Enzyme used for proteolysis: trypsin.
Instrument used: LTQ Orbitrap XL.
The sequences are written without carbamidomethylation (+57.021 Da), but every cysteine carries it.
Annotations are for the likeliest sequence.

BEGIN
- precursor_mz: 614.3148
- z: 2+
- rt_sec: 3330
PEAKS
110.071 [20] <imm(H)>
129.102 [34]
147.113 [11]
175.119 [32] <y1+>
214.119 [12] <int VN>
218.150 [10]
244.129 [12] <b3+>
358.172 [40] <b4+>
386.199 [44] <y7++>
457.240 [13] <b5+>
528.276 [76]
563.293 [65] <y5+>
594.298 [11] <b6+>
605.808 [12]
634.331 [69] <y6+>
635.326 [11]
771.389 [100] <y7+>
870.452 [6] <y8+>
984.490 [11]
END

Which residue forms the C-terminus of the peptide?
R (arginine).

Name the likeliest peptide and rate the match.
SGVNVHAGAPYR [confident, 99%]

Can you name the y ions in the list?
y1, y5, y6, y7 and y8.

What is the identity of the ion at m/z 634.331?
The peak at m/z 634.331 is assigned to y6+, which represents the last 6 residues (AGAPYR), charge 1+.

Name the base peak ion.
The annotation at m/z 771.389 is y7+, which stands for the last 7 residues (HAGAPYR), charge 1+.